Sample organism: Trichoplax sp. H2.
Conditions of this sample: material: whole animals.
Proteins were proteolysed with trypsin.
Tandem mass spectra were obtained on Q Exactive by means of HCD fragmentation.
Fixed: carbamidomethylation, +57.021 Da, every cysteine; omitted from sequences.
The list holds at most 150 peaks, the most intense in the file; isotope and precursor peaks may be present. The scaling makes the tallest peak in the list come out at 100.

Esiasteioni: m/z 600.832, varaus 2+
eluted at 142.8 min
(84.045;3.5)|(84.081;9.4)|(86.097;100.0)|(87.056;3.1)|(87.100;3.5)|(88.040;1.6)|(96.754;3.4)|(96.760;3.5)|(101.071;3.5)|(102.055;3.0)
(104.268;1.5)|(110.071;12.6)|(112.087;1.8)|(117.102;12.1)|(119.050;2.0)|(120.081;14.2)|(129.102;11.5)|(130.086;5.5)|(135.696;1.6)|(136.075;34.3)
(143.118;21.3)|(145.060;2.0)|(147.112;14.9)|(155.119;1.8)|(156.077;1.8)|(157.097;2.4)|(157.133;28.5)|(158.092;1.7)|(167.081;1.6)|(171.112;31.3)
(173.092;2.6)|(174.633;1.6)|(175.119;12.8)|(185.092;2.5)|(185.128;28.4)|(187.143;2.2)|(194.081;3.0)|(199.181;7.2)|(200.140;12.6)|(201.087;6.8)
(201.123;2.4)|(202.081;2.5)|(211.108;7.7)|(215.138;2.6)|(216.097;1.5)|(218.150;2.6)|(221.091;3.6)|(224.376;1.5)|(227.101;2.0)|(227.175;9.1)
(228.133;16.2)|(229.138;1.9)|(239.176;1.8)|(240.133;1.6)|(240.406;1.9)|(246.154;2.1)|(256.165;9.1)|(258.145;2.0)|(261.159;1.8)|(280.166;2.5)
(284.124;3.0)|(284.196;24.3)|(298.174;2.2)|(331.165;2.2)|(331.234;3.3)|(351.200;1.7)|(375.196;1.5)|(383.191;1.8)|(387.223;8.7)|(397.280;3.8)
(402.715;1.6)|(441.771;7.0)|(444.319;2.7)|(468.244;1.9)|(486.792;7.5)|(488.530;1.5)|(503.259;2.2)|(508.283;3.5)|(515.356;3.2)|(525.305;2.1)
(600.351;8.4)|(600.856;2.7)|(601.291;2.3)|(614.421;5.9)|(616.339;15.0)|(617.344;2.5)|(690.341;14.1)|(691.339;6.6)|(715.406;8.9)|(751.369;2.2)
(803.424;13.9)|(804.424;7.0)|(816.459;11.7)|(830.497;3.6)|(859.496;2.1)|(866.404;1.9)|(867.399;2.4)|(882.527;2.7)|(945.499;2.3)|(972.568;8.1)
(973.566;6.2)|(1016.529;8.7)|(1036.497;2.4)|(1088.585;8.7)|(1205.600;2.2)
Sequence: ALAETVIQEAR
Estimated confidence: confident, 99%
PTMs: none
Monoisotopic mass: 1199.6510 Da
Share of listed intensity explained: 34%
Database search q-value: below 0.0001
Source protein: N-acetyltransferase domain-containing protein (TRIADDRAFT_7695, B3SCE6)
Ion assignments:
175.119  y1 +R
246.154  y2 +A
375.196  y3 +E
503.259  y4 +Q
616.339  y5 +I
715.406  y6 +V
816.459  y7 +T
945.499  y8 +E
1016.529  y9 +A
185.128  b2 +AL
256.165  b3 +A
158.092  y1-NH3
468.244  b5-H2O
157.133  a2
84.045  E-H2O immonium
86.097  L/I immonium
101.071  Q immonium
102.055  E immonium
112.087  R-NH3 immonium
87.100  L/I immonium 13C
617.344  y5 13C
Probable second peptide in the scan: IGSNSEVALLAK, charge 2, m/z 601.34; its peaks: y1 147.112, b2 171.112, y2 218.150, b3 258.145, y3 331.234, y4 444.319, y5 515.356, y6 614.421, y8 830.497, y11 1088.585